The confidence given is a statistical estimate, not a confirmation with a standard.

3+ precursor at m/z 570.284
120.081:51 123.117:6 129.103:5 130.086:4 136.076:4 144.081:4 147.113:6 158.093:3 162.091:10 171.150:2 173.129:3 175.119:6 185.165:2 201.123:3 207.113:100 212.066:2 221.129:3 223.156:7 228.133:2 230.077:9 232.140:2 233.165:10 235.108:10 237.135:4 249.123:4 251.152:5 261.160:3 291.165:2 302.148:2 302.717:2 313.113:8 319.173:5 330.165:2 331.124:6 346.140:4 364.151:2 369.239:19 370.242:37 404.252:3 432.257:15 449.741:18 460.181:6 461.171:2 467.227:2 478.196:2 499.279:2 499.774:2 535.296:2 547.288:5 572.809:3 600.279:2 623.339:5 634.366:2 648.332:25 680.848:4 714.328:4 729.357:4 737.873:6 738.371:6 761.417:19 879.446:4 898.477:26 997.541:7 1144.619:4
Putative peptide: SFNDTFVHITDISGR
Reliability: very strong
Close rivals: none in contention
Mods: none
Monoisotopic mass: 1707.8216 Da
Cleavages seen: 13 of 14
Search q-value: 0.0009
Protein match: Small ribosomal subunit protein uS11 (rps-14, P48150)
Measured neutral mass: 1707.830 Da
Peptide ends: one end was not made by the enzyme
Explained peaks: 120.081 F immonium, 158.093 y1-17, 173.129 int. IS-28, 175.119 y1, 201.123 int. IS, 207.113 a2, 221.129 int. TF-28, 223.156 int. HI-28, 230.077 int. ND, 232.140 y2, 235.108 b2, 237.135 int. VH, 249.123 int. TF, 251.152 int. HI, 302.148 y3-17, 313.113 int. NDT-18, 319.173 y3, 330.165 int. ITD, 331.124 int. NDT, 346.140 int. DTF-18, 364.151 int. DTF, 432.257 y4, 449.741 y8(2+), 467.227 int. HITD, 478.196 int. FNDT, 499.279 y9(2+), 547.288 y5, 572.809 y10(2+), 623.339 y11(2+), 648.332 y6, 680.848 y12(2+), 729.357 y13-17(2+), 737.873 y13(2+), 738.371 y13(2+) M+1, 761.417 y7, 898.477 y8, 997.541 y9, 1144.619 y10

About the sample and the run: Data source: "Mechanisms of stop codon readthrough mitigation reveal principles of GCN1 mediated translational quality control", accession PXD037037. Organisms in this study: Caenorhabditis elegans and Homo sapiens. enzyme=trypsin. Data were collected with HCD fragmentation on Q Exactive HF.